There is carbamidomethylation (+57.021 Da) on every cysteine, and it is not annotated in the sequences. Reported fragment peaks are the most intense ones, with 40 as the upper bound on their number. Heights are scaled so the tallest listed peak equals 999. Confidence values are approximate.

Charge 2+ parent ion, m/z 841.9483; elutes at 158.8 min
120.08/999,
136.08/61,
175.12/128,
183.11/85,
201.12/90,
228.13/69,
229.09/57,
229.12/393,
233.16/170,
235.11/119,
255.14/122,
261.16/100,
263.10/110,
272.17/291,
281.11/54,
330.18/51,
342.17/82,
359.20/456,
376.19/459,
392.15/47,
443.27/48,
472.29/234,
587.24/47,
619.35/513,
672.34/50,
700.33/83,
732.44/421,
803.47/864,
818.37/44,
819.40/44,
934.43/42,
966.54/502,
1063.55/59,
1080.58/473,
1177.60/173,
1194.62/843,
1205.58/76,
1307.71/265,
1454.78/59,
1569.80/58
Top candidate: IDFLNNYALFLSPR
Assignment confidence: 99%
Mods: none | Calculated mass: 1681.8828 Da | Mass error: -0.4 ppm | Cleavages seen: 13 of 13 | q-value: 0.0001 | Residues the ladder does not order: none
Peak identities:
ion	m/z
F immonium	120.08
Y immonium	136.08
y1	175.12
a2	201.12
int(LN)	228.13
int(NN)	229.09
b2	229.12
int(FL-CO)	233.16
int(YA)	235.11
y2-NH3	255.14
int(FL)	261.16
int(DF)	263.10
y2	272.17
y3-NH3	342.17
y3	359.20
b3	376.19
int(NNY)	392.15
y4	472.29
y5	619.35
b6-NH3	700.33
y6	732.44
y7	803.47
b8-NH3	934.43
y8	966.54
y9-NH3	1063.55
y9	1080.58
y10-NH3	1177.60
y10	1194.62
y11	1307.71
y12	1454.78
y13	1569.80

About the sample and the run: Protease used: trypsin. These spectra were measured on Q Exactive Plus.